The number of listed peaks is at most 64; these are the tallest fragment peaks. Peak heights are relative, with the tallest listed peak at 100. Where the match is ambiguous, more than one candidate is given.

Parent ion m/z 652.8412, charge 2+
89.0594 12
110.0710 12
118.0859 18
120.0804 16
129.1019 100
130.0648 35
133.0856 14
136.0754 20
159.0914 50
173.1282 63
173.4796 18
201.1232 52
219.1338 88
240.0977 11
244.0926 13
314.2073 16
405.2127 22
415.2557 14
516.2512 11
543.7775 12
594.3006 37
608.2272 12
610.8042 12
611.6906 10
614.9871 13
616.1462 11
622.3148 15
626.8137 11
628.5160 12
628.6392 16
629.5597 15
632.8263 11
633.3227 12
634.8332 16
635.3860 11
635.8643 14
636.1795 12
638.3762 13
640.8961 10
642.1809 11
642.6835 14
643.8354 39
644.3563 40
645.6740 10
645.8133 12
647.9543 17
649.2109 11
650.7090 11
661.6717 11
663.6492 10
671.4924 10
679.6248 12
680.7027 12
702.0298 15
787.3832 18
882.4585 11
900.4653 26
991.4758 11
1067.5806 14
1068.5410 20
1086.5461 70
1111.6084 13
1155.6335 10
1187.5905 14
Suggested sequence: SLLTEQDLWTV
Certainty: 99%
Modifications: none
Formula: C59H93N13O20
Calculated monoisotopic mass: 1303.6660 Da
Intensity explained: 43%
Bond coverage: 8 of 10
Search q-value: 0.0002
From protein: Protein angel homolog 2 (ANGEL2, Q5VTE6)
Neutral mass: 1303.668 Da
Order not fixed by the main ion series: S1-L2, E5-Q6
Annotated peaks:
ion	m/z
y1	118.0859
imm W	159.0914
a2	173.1282
b2	201.1232
y2	219.1338
internal QD	244.0926
b3	314.2073
y3	405.2127
b4	415.2557
y5	633.3227
prec-H2O 2+	643.8354
b7	787.3832
b8-H2O	882.4585
b8	900.4653
y8	991.4758
b9-H2O	1068.5410
b9	1086.5461
b10	1187.5905

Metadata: Species: Homo sapiens. Conditions of this sample: run type: fraction series; strain: SK-N-MC expressing HLA-A*02:01; material: cells; health: Ewing sarcoma; treatment: interferon gamma; dose: 100 IU/mL; time: 24 h; extract: HLA class I peptides (bb7.2 immunoprecipitation); fraction: 5. The spectra come from peptides that were not subjected to protease digestion. Note that the data were acquired on Orbitrap Fusion with HCD fragmentation.